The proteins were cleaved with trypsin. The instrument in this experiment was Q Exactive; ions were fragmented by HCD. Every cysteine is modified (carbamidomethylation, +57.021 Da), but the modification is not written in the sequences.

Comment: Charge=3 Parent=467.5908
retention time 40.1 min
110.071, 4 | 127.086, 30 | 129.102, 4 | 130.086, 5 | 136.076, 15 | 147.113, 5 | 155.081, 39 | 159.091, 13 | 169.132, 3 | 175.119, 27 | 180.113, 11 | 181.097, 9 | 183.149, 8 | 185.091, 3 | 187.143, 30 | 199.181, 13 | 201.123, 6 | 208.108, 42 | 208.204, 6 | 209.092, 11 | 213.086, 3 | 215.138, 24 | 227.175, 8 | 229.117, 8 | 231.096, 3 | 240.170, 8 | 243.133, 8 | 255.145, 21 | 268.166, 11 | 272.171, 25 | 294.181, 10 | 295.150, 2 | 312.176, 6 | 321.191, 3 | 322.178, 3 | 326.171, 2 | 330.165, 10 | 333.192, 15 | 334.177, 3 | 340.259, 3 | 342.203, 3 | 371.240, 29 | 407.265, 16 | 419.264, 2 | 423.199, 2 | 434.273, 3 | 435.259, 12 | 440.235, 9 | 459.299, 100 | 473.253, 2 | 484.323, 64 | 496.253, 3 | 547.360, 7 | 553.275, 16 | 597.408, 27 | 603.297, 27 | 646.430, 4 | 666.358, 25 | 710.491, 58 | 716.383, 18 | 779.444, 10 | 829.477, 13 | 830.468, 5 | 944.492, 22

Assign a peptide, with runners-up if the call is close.
IETIDLLYQHR
Probability: 99%

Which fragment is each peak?
y1: 175.119
y4: 603.297
a2: 215.138
y7: 944.492
y5: 716.383
Imm-Y: 136.076
y3: 440.235
b2: 243.133
y2: 312.176
Imm-H: 110.071
y2-NH3: 295.150
b3-H2O: 326.171